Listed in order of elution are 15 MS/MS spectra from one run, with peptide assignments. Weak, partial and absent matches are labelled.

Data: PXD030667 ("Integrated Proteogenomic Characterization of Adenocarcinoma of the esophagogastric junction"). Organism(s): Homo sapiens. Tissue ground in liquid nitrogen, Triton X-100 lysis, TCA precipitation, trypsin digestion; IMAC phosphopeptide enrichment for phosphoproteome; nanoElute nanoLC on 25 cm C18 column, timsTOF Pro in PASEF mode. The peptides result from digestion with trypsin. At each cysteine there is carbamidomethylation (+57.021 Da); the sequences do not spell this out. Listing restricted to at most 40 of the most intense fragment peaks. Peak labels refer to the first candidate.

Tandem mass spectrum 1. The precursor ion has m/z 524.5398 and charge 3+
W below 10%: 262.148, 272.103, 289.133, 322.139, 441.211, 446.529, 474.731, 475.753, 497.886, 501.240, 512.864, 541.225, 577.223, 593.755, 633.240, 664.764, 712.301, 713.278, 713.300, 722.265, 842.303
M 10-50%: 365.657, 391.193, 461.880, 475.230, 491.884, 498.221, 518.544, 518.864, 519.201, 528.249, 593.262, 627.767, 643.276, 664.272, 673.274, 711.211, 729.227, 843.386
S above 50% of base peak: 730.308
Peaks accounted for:
262.148	y2 +SR
391.193	y3 +E
528.249	y4 +H
643.276	y5 +D
322.139	y5 2+
730.308	y6 +S
365.657	y6 2+
843.386	y7 +L
501.240	y9 2+ +SA
722.265	y12 2+ +CS[+79.9663]D
289.133	b2 +KC
729.227	b6
842.303	b7 +L
712.301	y6-H2O
713.278	y6-NH3
593.262	y11-H3PO4 2+
633.240	y11-H2O 2+
673.274	y12-H3PO4 2+
272.103	b2-NH3
711.211	b6-H2O
491.884	p-H3PO4 3+
518.544	p-H2O 3+
518.864	p-NH3 3+
519.201	p-NH3 3+ 13C
Possible identities:
* KCS[+79.9663]DSALSDHESR	probable
* KCSDS[+79.9663]ALSDHESR	outside chance
Positional isomers that this scan does not fully resolve.
Share of listed intensity explained: 73% | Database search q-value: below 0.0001 | Taxon: Homo sapiens

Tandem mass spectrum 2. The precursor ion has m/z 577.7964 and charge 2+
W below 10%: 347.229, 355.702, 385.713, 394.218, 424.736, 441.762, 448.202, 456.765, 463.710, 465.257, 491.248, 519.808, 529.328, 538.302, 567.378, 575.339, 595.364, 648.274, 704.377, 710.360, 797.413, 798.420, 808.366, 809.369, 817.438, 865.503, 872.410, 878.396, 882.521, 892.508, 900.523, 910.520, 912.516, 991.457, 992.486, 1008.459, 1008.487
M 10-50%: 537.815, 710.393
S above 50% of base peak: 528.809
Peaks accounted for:
347.229	y3 +SLK
575.339	y5 +LD
808.366	b6
448.202	b7 2+ +S
1008.487	b8 +L
595.364	b5-H3PO4
710.393	b6-H3PO4
355.702	b6-H3PO4 2+
991.457	b8-NH3
528.809	p-H3PO4 2+
Possible identities:
* RKS[+79.9663]QLDSLK	secure
Share of listed intensity explained: 49% | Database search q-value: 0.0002 | Taxon: Homo sapiens

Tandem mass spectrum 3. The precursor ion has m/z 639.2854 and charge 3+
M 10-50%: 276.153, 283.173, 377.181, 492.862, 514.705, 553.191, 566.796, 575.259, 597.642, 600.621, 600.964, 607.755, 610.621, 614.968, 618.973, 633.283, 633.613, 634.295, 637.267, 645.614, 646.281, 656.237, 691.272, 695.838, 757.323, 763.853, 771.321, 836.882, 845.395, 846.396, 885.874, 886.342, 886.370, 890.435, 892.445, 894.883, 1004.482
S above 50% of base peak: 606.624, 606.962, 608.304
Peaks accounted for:
276.153	y2 +EK
890.435	y8
1004.482	y9 +N
566.796	y10 2+ +K
695.838	y12 2+ +EE
771.321	b13 2+
845.395	y15-H3PO4 2+
885.874	y15-NH3 2+
606.624	p-H3PO4 3+
633.283	p-H2O 3+
633.613	p-NH3 3+
606.962	p-H3PO4 3+ 13C
Possible identities:
* KT[+79.9663]SEEEKNGSEELVEK	uncertain
* KTS[+79.9663]EEEKNGSEELVEK	uncertain
Positional isomers that this scan does not fully resolve.
Taxon: Homo sapiens

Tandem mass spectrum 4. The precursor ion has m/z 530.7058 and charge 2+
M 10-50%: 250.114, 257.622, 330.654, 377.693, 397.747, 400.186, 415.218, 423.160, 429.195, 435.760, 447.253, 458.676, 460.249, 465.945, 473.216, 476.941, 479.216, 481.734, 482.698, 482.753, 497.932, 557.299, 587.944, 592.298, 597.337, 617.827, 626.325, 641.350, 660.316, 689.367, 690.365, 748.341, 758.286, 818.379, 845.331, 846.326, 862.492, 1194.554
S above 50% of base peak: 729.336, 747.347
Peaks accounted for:
460.249	y4
758.286	y6 +S[+79.9663]M
845.331	y7 +S
423.160	y7 2+
458.676	y8 2+ +A
660.316	y6-H3PO4
330.654	y6-H3PO4 2+
747.347	y7-H3PO4
818.379	y8-H3PO4
Possible identities:
* SGASS[+79.9663]MDVAR	probable
Share of listed intensity explained: 30% | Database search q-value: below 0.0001 | Taxon: Homo sapiens

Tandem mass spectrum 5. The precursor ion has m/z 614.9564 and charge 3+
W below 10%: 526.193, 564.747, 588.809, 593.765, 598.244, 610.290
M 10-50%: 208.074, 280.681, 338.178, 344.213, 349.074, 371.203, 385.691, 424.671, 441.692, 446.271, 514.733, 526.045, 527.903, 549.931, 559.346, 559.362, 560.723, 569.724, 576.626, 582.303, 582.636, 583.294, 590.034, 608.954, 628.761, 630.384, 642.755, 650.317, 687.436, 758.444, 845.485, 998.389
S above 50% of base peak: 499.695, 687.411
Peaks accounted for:
446.271	y4
559.362	y5 +L
630.384	y6 +A
687.411	y7 +G
344.213	y7 2+
758.444	y8 +A
845.485	y9 +S
998.389	b8
499.695	b8 2+
642.755	b12 2+
569.724	b10-H2O 2+
598.244	b11-H2O 2+
593.765	b12-H3PO4 2+
650.317	b13-H3PO4 2+
582.303	p-H3PO4 3+
608.954	p-H2O 3+
582.636	p-H3PO4 3+ 13C
Possible identities:
* RKES[+79.9663]SNTDSAGALGTLR	uncertain
* RKESS[+79.9663]NTDSAGALGTLR	uncertain
* RKESSNT[+79.9663]DSAGALGTLR	outside chance
Positional isomers that this scan does not fully resolve.
Taxon: Homo sapiens

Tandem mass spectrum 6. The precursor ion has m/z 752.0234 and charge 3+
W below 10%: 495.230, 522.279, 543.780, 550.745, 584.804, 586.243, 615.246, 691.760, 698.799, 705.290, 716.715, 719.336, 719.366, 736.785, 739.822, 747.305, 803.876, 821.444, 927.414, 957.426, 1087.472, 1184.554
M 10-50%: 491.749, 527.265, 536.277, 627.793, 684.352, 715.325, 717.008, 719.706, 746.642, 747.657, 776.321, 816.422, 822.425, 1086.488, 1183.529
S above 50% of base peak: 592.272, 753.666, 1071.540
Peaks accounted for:
822.425	y8
495.230	y9 2+ +S[+79.9663]
1086.488	y10 +P
1183.529	y11 +P
592.272	y11 2+
627.793	y12 2+ +A
803.876	y16 2+
816.422	b8
1071.540	b11 +PSA
536.277	b11 2+
584.804	b12 2+ +P
957.426	b19 2+
491.749	b10-H2O 2+
527.265	b11-H2O 2+
719.366	p-H3PO4 3+
719.706	p-H3PO4 3+ 13C
Possible identities:
* YSKPTAPAPSAPPS[+79.9663]PSAPEPPK	favoured
* YSKPTAPAPSAPPSPS[+79.9663]APEPPK	outside chance
Positional isomers that this scan does not fully resolve.
Taxon: Homo sapiens

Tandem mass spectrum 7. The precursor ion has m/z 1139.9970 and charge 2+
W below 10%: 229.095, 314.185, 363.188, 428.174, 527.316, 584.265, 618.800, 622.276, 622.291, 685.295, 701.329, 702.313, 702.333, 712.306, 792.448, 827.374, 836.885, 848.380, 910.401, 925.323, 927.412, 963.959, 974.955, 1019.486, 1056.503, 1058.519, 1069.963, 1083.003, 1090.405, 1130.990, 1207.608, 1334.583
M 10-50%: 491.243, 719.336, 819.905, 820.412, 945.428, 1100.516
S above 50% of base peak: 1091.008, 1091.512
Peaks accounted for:
363.188	y3 +ESK
491.243	y4 +Q
622.291	y5 +M
719.336	y6 +P
848.380	y7 +E
945.428	y8 +P
1058.519	y9 +L
819.905	y15 2+
1056.503	y20 2+
925.323	b9
1334.583	b13
701.329	y6-H2O
702.313	y6-NH3
927.412	y8-H2O
1019.486	y19-NH3 2+
428.174	b5-H3PO4
827.374	b9-H3PO4
618.800	b13-H3PO4 2+
1091.008	p-H3PO4 2+
1130.990	p-H2O 2+
820.412	y15 2+ 13C
1091.512	p-H3PO4 2+ 13C
Possible identities:
* S[+79.9663]GEATDGARPQALPEPMQESK	probable
* SGEAT[+79.9663]DGARPQALPEPMQESK	outside chance
Positional isomers that this scan does not fully resolve.
Share of listed intensity explained: 80% | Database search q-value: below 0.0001 | Taxon: Homo sapiens

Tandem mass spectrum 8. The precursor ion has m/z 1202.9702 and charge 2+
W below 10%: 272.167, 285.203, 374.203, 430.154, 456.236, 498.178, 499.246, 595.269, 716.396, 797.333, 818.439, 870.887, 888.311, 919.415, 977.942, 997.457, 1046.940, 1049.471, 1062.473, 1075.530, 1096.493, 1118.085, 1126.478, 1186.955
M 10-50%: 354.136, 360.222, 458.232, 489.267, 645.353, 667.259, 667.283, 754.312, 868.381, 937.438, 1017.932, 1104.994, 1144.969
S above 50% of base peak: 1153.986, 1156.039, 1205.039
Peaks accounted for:
360.222	y3 +NVK
489.267	y4 +E
645.353	y6 +GV
716.396	y7 +A
1075.530	y10 +EET
354.136	b3 +SEH
667.259	b6 +PES
754.312	b7 +S
1153.986	p-H3PO4 2+
Possible identities:
* SEHPESSLS[+79.9663]S[+79.9663]EEETAGVENVK	uncertain
* SEHPESS[+79.9663]LS[+79.9663]SEEETAGVENVK	outside chance
* SEHPESS[+79.9663]LSS[+79.9663]EEETAGVENVK	outside chance
Positional isomers that this scan does not fully resolve.

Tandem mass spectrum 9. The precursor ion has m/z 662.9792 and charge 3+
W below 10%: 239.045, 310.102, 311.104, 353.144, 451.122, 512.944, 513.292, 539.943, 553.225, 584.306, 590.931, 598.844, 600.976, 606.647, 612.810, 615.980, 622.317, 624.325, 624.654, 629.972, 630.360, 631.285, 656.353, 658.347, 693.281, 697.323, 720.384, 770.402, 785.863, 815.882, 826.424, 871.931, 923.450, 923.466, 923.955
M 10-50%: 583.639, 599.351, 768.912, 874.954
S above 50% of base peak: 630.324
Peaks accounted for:
598.844	y10 2+
656.353	y11 2+ +D
720.384	y12 2+ +Q
768.912	y13 2+ +P
826.424	y14 2+ +D
874.954	y15 2+ +P
583.639	y15 3+
239.045	b2 +AS[+79.9663]
451.122	b4 +PD
353.144	b4-H3PO4
693.281	b7-H3PO4
871.931	b16-H3PO4 2+
630.324	p-H3PO4 3+
553.225	internal PDPQD
599.351	y10 2+ 13C
Possible identities:
* AS[+79.9663]PDPQDVRPSVFHNIK	probable
Share of listed intensity explained: 73% | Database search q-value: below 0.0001 | Taxon: Homo sapiens

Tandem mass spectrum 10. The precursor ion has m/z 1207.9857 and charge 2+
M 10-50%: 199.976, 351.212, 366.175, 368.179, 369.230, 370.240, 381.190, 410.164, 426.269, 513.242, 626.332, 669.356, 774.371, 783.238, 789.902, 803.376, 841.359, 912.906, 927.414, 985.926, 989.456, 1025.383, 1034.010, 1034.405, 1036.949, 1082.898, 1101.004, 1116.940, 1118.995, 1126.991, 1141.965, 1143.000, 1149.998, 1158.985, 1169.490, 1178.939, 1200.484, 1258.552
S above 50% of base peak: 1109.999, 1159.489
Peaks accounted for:
369.230	y3 +PPR
989.456	y9
1025.383	y17 2+
1082.898	y18 2+ +D
366.175	b3 +LHD
513.242	b4 +F
626.332	b5 +L
351.212	y3-H2O
1158.985	p-H3PO4 2+
1159.489	p-H3PO4 2+ 13C
Possible identities:
* LHDFLAHS[+79.9663]S[+79.9663]EESEETSSPPR	outside chance
* LHDFLAHS[+79.9663]SEESEETSS[+79.9663]PPR	outside chance
* LHDFLAHSS[+79.9663]EESEETSS[+79.9663]PPR	outside chance
* LHDFLAHSSEES[+79.9663]EETSS[+79.9663]PPR	outside chance
Positional isomers that this scan does not fully resolve.

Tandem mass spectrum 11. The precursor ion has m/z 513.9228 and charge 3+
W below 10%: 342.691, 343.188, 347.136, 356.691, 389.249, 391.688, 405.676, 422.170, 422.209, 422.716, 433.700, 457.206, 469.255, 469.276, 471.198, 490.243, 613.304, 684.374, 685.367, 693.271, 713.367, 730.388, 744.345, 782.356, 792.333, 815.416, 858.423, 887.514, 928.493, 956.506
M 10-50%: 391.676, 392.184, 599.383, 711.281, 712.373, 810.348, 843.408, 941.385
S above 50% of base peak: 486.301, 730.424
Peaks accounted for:
389.249	y3 +TLR
486.301	y4 +P
599.383	y5 +L
730.424	y6 +M
711.281	b6
810.348	b7 +V
405.676	b7 2+
941.385	b8 +M
471.198	b8 2+
469.276	y4-NH3
613.304	b6-H3PO4
693.271	b6-H2O
347.136	b6-H2O 2+
712.373	b7-H3PO4
792.333	b7-H2O
356.691	b7-H3PO4 2+
843.408	b8-H3PO4
422.209	b8-H3PO4 2+
782.356	a7
Possible identities:
* RKS[+79.9663]DSGVMLPTLR	probable
* RKSDS[+79.9663]GVMLPTLR	outside chance
Positional isomers that this scan does not fully resolve.
Share of listed intensity explained: 72% | Taxon: Homo sapiens

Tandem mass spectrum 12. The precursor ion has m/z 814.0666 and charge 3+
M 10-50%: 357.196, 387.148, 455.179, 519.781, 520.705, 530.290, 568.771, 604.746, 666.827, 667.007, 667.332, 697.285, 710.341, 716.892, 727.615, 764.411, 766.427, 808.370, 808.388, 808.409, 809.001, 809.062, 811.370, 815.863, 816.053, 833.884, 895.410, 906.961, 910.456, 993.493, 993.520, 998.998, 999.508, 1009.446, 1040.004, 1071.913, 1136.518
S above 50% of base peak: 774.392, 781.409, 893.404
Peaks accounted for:
530.290	y5
697.285	y6 +S[+79.9663]
893.404	y8 +PV
1136.518	y10 +KD
568.771	y10 2+
666.827	y12 2+ +PV
710.341	y13 2+ +S
993.493	y18 2+
455.179	b4
811.370	b7 +PMK
774.392	b14 2+
1040.004	b19 2+
910.456	y9-H3PO4
519.781	y10-H3PO4 2+
766.427	y15-H3PO4 2+
906.961	b17-H3PO4 2+
781.409	p-H3PO4 3+
808.388	p-NH3 3+
Possible identities:
* [-17.0265]-QSQQPMKPISPVKDPVS[+79.9663]PASQK	probable
Share of listed intensity explained: 55% | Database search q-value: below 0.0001 | Taxon: Homo sapiens

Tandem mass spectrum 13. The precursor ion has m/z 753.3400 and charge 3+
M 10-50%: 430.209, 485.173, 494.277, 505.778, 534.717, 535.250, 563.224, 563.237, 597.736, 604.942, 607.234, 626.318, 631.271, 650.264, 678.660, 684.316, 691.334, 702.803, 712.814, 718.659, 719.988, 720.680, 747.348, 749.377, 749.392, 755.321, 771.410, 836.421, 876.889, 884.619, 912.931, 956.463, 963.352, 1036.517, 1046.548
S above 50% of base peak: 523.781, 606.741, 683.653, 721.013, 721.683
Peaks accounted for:
749.392	y7
836.421	y8 +S
1046.548	y10 +PL
523.781	y10 2+
485.173	b9 2+
534.717	b10 2+ +V
563.224	b11 2+ +G
606.741	b12 2+ +S
755.321	b15 2+ +PLS
597.736	b12-H2O 2+
702.803	b14-H2O 2+
720.680	p-H3PO4 3+
747.348	p-H2O 3+
721.013	p-H3PO4 3+ 13C
Possible identities:
* S[+79.9663]HSPAHASNVGSPLSSPLSSMK	uncertain
* SHS[+79.9663]PAHASNVGSPLSSPLSSMK	outside chance
Positional isomers that this scan does not fully resolve.
Taxon: Homo sapiens

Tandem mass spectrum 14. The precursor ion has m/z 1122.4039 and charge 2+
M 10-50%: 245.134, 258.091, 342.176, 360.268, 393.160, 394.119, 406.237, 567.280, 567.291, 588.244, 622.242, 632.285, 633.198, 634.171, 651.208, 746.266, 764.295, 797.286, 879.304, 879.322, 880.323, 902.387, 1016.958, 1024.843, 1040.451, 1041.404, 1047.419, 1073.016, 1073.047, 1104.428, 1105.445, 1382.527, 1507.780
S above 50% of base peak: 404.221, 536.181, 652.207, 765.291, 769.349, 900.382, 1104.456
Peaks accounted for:
404.221	y4
567.291	y5 +Y
769.349	y7 +SD
900.382	y8 +M
1047.419	y9 +M[+15.9949]
1104.456	y10 +G
1382.527	y12 +DY
258.091	b3-H3PO4
536.181	b5-H3PO4
651.208	b6-H3PO4
764.295	b7-H3PO4
879.322	b8-H3PO4
Possible identities:
* S[+79.9663]MGYDDLDYGM[+15.9949]MSDYGTAR	secure
Share of listed intensity explained: 42% | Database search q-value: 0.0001 | Taxon: Homo sapiens

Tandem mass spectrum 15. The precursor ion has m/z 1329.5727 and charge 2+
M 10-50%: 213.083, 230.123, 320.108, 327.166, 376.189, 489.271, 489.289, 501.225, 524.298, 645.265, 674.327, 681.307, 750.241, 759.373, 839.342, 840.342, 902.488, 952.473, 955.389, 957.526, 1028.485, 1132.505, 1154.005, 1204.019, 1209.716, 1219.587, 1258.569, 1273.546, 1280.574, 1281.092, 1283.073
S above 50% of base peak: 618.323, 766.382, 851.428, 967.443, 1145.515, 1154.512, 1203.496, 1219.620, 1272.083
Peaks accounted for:
376.189	y3 +SNR
489.271	y4 +I
618.323	y5 +E
967.443	y8 +SDF
851.428	b9
952.473	b10 +T
1154.005	y21-H3PO4 2+
1280.574	p-H3PO4 2+
1154.512	y21-H3PO4 2+ 13C
Possible identities:
* GPVPGDLSQTSEDQS[+79.9663]LSDFEISNR	favoured
* GPVPGDLSQTS[+79.9663]EDQSLSDFEISNR	outside chance
Positional isomers that this scan does not fully resolve.
Taxon: Homo sapiens